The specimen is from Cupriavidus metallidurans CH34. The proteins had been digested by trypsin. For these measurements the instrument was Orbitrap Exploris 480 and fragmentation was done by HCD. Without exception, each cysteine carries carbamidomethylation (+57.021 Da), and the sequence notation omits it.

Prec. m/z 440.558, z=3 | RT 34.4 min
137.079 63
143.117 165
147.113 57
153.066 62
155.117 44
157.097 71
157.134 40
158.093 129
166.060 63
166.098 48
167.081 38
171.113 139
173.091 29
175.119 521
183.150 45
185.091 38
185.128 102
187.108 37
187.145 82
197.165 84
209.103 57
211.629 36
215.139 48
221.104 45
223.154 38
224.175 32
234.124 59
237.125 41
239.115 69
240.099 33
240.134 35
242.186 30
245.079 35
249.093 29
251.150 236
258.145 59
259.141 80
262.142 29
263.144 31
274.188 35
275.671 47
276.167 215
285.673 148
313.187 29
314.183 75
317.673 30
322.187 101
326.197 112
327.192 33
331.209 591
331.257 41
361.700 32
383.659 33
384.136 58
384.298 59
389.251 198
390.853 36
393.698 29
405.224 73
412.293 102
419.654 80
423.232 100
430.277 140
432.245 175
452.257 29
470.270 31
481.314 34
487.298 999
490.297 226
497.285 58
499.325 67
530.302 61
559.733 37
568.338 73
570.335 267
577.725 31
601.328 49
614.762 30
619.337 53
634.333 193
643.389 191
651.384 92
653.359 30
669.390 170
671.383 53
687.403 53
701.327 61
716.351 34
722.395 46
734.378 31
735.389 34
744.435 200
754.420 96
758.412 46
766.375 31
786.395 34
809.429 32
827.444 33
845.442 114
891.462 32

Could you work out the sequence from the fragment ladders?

A neutral mass of 1318.652 Da follows from the precursor at m/z 440.558 with charge 3+.

Here is the y series, read from the C-terminus and starting from water plus a proton (19.018):
y1 175.119: +156.101 = R
y2 276.167: +101.048 = T
y3 389.251: +113.084 = L/I
y4 490.297: +101.046 = T
y5 619.337: +129.040 = E
Delta mass, final y ion to intact peptide (MH+): 700.32 = unidentified residues

b ladder from the N-terminus, baseline proton = 1.007:
b2 251.150: +250.143 = a gap (could be H + L/I, in either order)
b3 322.187: +71.037 = A
b4 423.232: +101.045 = T
b6 701.327: +278.095 = a gap (could be D + Y, or F + M, or M + M(+15.99), in either order)

These singly charged ions give only part of the sequence: <gap 250.143>AT<gap 278.095>ETLTR. Each L may be isoleucine.

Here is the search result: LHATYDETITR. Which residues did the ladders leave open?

250.143 = LH (calculated 250.143)
278.095 = YD (calculated 278.090)
Total: 1318.652 Da calculated, 1318.652 Da from the precursor.

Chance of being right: 99%
Assigned peaks:
- 175.119: y1
- 276.167: y2
- 389.251: y3
- 490.297: y4
- 619.337: y5
- 251.150: b2
- 322.187: b3
- 423.232: b4
- 701.327: b6
- 158.093: y1-NH3
- 259.141: y2-NH3
- 601.328: y5-H2O
- 716.351: y6-H2O
- 405.224: b4-H2O
- 223.154: a2